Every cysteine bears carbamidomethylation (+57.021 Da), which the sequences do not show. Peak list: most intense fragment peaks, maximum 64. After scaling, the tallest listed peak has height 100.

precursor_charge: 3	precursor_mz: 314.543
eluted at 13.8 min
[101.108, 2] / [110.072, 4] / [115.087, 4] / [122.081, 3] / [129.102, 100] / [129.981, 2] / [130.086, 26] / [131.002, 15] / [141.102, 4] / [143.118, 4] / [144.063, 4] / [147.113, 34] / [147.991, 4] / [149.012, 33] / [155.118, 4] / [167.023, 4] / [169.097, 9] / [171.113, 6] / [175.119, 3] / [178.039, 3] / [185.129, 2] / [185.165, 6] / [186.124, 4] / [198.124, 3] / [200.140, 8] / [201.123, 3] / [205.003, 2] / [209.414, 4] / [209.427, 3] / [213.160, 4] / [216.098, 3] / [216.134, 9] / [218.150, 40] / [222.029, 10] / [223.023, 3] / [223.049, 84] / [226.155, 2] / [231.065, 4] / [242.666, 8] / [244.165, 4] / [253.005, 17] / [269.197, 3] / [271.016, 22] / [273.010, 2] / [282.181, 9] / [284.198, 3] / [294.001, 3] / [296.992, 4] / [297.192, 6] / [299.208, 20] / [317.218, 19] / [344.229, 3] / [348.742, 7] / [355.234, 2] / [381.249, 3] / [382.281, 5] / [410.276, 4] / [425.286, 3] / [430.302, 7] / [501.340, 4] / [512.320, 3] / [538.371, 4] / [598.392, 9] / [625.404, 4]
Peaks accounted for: 147.113 y1, 218.150 y2, 317.218 y3, 430.302 y4, 501.340 y5, 598.392 y6, 216.134 b2, 344.229 b3, 512.320 b5, 625.404 b6, 129.102 y1-18, 130.086 y1-17, 200.140 y2-18, 201.123 y2-17, 299.208 y3-18, 355.234 y7-17^2, 198.124 b2-18, 282.181 int. PAL, 284.198 int. ALV, 297.192 int. KPA, 381.249 int. PALV, 410.276 int. KPAL, 425.286 int. KKPA, 101.108 imm K
Best hit: SKKPALVAK
Estimated confidence: confident
Modified residues: none
Elemental formula: C43H80N12O11
Intensity explained: 51%
Neutral mass: 940.607 Da
Stretches of unproven order: S1-K2

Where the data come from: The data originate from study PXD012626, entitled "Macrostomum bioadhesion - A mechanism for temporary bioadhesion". This one is from Macrostomum lignano. Sample details: strain: DV1. Digestion protease: trypsin. The fragmentation method was HCD, and the measurements were made on Q Exactive.